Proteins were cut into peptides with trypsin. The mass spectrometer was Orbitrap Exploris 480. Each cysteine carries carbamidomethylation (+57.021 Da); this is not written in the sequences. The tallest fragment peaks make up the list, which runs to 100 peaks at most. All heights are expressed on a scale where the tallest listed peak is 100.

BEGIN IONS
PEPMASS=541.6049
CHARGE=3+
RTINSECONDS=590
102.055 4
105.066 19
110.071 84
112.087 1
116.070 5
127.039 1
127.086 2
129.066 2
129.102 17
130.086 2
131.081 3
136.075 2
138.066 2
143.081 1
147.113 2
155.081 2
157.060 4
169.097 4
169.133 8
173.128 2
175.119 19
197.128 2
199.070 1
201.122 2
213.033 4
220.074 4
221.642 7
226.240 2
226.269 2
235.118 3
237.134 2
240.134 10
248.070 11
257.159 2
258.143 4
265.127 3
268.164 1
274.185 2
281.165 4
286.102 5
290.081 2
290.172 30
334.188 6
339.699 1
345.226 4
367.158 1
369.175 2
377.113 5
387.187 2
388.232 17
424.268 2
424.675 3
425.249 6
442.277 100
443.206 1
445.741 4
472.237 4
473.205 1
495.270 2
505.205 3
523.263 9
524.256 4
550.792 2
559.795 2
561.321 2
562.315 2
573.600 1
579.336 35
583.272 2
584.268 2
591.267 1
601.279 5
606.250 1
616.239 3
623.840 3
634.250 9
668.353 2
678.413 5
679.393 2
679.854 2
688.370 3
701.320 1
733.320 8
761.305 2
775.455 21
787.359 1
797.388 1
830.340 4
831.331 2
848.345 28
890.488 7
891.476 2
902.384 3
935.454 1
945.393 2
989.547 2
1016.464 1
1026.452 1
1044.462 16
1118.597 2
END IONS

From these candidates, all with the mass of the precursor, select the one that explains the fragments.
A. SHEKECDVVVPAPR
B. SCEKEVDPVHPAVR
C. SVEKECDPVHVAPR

B
The b and y ion matches total 1 for A, 30 for B and 18 for C.

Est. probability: 0.99
What each peak is:
mz,ion
442.28,y4
110.07,immonium H
579.34,y5
290.17,y5^2+
848.35,b7
775.46,y7
175.12,y1
388.23,y7^2+
1044.46,b9
248.07,b2
240.13,internal-EK-H2O
634.25,b5
733.32,b6
169.13,internal-PV-CO
221.64,y4^2+
890.49,y8
425.25,y4-NH3
334.19,internal-PVH
678.41,y6
377.11,b3
345.23,y3
830.34,b7-H2O
102.06,immonium E
472.24,internal-KEVD
258.14,internal-EK
169.10,internal-PA
445.74,y8^2+
220.07,a2
235.12,internal-HP
424.68,b7^2+
616.24,b5-H2O
688.37,y12^2+
505.21,b4
623.84,y11^2+
197.13,internal-PV
257.16,y2-NH3
562.32,y5-NH3
831.33,b7-NH3
550.79,y10-H2O^2+
369.18,internal-EKE-H2O
559.80,y10^2+
945.39,b8
989.55,y9
387.19,internal-EKE
679.85,y12-NH3^2+
495.27,y9^2+
237.13,internal-VH
290.08,internal-CE
1118.60,y10
274.19,y2
424.27,y4-H2O
1026.45,b9-H2O
112.09,immonium R-NH3
268.16,internal-PAV
591.27,b10^2+
473.21,b8^2+
367.16,b6^2+